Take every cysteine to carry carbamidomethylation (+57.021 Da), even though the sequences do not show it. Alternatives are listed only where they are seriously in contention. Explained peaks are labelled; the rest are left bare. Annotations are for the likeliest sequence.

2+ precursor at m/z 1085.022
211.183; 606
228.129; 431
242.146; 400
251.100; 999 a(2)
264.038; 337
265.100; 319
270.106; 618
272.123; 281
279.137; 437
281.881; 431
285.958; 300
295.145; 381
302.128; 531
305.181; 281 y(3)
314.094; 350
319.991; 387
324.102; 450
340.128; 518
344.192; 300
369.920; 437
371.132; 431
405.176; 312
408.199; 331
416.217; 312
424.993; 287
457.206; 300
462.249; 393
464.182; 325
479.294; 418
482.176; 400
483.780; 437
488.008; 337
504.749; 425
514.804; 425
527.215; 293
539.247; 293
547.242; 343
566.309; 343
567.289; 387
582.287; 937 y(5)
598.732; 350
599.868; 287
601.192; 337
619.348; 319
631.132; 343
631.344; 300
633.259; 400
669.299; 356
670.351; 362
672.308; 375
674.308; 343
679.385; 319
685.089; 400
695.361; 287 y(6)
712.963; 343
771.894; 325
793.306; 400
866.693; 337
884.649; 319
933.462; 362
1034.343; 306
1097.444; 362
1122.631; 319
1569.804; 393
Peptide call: DYEPDGTNLQDLLLYNASK
Estimated probability: 60%
Alternatives: something else (40%)
Precursor neutral mass: 2168.029 Da

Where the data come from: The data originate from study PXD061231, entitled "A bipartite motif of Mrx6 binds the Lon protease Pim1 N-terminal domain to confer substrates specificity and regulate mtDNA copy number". The origin of the sample is Saccharomyces cerevisiae. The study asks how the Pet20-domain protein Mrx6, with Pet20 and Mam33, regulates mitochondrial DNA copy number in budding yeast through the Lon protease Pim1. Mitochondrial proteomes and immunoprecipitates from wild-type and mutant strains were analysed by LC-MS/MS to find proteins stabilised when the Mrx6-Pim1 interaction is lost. Sample conditions: material: mitochondria. Cleaved with trypsin. Which instrument? impact II. Where isotope peaks gave a fragment's charge, it was converted to its singly charged m/z.